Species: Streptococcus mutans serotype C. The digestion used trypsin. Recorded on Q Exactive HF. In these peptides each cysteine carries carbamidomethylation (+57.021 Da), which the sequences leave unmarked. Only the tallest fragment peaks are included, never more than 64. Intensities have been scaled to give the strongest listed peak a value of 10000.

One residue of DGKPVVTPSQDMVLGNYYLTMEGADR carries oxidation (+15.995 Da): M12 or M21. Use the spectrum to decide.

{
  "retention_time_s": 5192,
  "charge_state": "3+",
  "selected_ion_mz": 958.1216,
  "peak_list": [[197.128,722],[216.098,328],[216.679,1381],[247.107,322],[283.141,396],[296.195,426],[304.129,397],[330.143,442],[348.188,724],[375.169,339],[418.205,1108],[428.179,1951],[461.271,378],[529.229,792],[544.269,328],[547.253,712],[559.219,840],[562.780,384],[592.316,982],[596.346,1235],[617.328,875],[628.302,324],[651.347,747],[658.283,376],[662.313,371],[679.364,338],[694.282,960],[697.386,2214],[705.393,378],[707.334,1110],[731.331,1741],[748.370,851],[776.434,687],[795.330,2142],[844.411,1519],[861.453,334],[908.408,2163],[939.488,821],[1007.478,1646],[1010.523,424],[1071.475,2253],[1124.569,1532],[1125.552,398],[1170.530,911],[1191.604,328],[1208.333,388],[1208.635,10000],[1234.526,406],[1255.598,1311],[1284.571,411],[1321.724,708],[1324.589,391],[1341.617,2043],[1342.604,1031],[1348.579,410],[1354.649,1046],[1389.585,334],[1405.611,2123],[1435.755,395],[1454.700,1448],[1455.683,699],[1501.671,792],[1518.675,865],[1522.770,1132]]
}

Modification site M21, peptide DGKPVVTPSQDMVLGNYYLTM[Oxidation]EGADR. A modification at M21 accounts for y7 at 795.330, y8 at 908.408 and y9 at 1071.475, whereas one at M12 does not.

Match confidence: 99%
Annotated peaks: {"283.141": "b3-H2O", "296.195": "internal-PVV", "418.205": "y4", "428.179": "internal-PSQD", "529.229": "y5-H2O", "547.253": "y5", "559.219": "internal-PSQDM", "562.780": "b11(2+)", "596.346": "b6", "628.302": "b12(2+)", "658.283": "internal-PSQDMV", "679.364": "b7-H2O", "694.282": "y6", "697.386": "b7", "731.331": "y7-CH4SO", "776.434": "b8-H2O", "795.330": "y7", "844.411": "y8-CH4SO", "908.408": "y8", "1007.478": "y9-CH4SO", "1071.475": "y9", "1124.569": "b11", "1234.526": "y10", "1255.598": "b12", "1348.579": "y11", "1354.649": "b13", "1405.611": "y12", "1501.671": "y13-NH3", "1518.675": "y13"}
Probably co-isolated: YTQSNIPTAYALMLSNK/2 at m/z 957.99, with y3 348.188, y4 461.271, y5 592.316, y6 705.393, b6 707.334, y11 1208.635, y12 1321.724, y13 1435.755, b13 1454.700